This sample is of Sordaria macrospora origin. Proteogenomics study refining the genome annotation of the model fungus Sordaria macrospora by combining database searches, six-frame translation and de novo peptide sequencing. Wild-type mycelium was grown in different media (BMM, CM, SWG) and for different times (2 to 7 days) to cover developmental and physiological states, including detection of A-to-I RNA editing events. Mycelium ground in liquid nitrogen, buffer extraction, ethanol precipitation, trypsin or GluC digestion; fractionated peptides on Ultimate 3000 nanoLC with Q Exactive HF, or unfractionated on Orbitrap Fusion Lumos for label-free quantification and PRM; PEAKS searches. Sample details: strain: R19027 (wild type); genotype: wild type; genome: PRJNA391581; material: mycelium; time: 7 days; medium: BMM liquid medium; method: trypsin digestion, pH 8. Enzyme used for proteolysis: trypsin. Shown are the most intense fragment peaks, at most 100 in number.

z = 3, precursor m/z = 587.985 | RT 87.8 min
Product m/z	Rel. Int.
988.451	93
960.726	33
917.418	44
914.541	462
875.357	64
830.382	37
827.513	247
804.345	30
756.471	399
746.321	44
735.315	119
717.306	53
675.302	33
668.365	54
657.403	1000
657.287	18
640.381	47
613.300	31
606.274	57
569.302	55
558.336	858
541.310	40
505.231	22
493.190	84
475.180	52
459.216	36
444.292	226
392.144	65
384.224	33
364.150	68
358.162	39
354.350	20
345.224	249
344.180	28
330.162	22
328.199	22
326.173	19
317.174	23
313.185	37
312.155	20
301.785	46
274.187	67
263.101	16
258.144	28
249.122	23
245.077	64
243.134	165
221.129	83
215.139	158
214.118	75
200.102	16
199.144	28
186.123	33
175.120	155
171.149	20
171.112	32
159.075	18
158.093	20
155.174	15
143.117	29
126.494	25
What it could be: {"LETFDELSAVVNVAVR": "99%"}
Mods: none | Molecular formula: C78H128N20O26 | Calculated mass: 1760.9309 Da | Share of listed intensity explained: 89% | Cleavages seen: 13 of 15 | Protein: Biotin carboxylase (SMACR_09567, A0A8S8ZG96) | Species: Sordaria macrospora | Residues the ladder does not order: L1-E2, F4-D5
Identified fragments: 143.117: int(AV-CO) | 158.093: y(1)-NH3 | 159.075: int(SA) | 171.112: int(AV) | 171.149: int(VV-CO) | 175.120: y(1) | 186.123: int(VN-CO) | 199.144: int(VV) | 214.118: int(VN) | 215.139: a(2) | 221.129: int(TF-CO) | 243.134: b(2) | 245.077: int(DE) | 249.122: int(TF) | 258.144: int(SAV) | 263.101: int(FD) | 274.187: y(2) | 313.185: int(VVN) | 326.173: b(3)-H2O | 328.199: y(3)-NH3 | 344.180: b(3) | 345.224: y(3) | 358.162: int(DEL) | 364.150: int(TFD) | 384.224: int(AVVN) | 392.144: int(FDE) | 444.292: y(4) | 493.190: int(ETFD) | 505.231: int(FDEL) | 541.310: y(5)-NH3 | 558.336: y(5) | 606.274: b(5) | 640.381: y(6)-NH3 | 657.403: y(6) | 717.306: b(6)-H2O | 735.315: b(6) | 756.471: y(7) | 827.513: y(8) | 830.382: b(7)-H2O | 914.541: y(9) | 917.418: b(8)-H2O | 988.451: b(9)-H2O